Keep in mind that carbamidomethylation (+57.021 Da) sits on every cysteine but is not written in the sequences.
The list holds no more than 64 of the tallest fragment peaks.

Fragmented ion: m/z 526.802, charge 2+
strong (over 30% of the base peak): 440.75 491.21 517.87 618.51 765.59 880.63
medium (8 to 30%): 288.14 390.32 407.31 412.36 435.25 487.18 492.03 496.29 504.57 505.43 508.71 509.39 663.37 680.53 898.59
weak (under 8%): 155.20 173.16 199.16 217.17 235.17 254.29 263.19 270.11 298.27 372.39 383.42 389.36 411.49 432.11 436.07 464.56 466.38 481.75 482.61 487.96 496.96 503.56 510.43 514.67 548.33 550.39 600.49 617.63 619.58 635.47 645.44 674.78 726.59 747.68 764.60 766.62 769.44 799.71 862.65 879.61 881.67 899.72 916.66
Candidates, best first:
#1 ATDFIDK(+8)VK(+8)	firm
Elemental formula: C35[13C]12H77N7[15N]4O15; Theoretical neutral mass: 1051.5885 Da; Cleavages seen: 8 of 8; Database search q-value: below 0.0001; Protein match: UPF0337 protein SAV0840 (SAV0840, Q99VG5); Protein positions: 51-59; Taxon: Staphylococcus aureus
Peak identities: {"precursor-H2O++": 517.87, "y7": 880.63, "y7++": 440.75, "y8++": 491.21, "y6": 765.59, "y5": 618.51, "y4": 505.43, "y3": 390.32, "b8": 898.59, "b6": 663.37, "a4": 407.31, "b4": 435.25, "b3": 288.14, "b5": 548.33, "b3-H2O": 270.11, "y2": 254.29, "y3-H2O": 372.39, "b8 13C": 899.72, "y6 13C": 766.62, "b2": 173.16, "b4 13C": 436.07, "y5-H2O": 600.49, "y5 13C": 619.58, "b6-H2O": 645.44, "y7-H2O": 862.65}

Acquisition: The origin of the sample is Staphylococcus aureus subsp. aureus str. Newman. Proteins were proteolysed with trypsin. The peptide ions were fragmented by CID. Fragment m/z values are accurate only to about 0.5.